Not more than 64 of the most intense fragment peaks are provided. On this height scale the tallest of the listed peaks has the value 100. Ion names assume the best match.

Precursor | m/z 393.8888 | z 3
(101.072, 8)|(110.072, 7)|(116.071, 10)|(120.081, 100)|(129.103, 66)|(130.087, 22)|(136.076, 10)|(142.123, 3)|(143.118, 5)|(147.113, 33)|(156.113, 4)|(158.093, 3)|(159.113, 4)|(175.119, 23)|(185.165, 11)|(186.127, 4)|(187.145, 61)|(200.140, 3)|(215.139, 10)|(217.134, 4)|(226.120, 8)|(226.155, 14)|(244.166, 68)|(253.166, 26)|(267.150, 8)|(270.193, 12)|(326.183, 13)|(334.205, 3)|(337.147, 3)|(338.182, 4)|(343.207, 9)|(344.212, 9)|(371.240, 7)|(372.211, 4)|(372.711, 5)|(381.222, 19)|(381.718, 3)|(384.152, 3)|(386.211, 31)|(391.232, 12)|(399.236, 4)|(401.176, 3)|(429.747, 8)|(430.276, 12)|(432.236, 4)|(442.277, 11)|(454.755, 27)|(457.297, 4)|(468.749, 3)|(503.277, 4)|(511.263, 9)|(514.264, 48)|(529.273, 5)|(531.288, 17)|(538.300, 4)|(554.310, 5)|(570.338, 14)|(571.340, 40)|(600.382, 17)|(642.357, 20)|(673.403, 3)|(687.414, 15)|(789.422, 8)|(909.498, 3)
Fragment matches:
- y1, 147.11
- y2, 244.17
- y3, 391.23
- y4, 538.30
- b2, 270.19
- b3, 399.24
- b4, 514.26
- b5, 642.36
- b6, 789.42
- b7++, 468.75
- y1-H2O, 129.10
- y1-NH3, 130.09
- y2-H2O, 226.16
- b2-NH3, 253.17
- b3-H2O, 381.22
- b6-H2O++, 386.21
- a3, 371.24
- int RED, 401.18
- int REDK, 529.27
- immonium F, 120.08
Peptide: LREDKFFPK - near certain, 99%
Modified residues: none | Elemental formula: C56H86N14O14 | Precursor mass error: -0.2 ppm | Bond coverage: 7 of 8 | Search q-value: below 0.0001 | Organism: Neurospora crassa | Residues whose order the peaks leave open: L1-R2

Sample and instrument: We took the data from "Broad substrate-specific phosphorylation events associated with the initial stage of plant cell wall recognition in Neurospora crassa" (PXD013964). Source organism: Neurospora crassa. Sample details: strain: FGSC 2489; genotype: wild type; medium: Vogel's salts, pre-grown on 2% sucrose; treatment: cellobiose; dose: 0.5%; time: 2 minute. The digesting enzyme was trypsin. Acquisition was done on Q Exactive.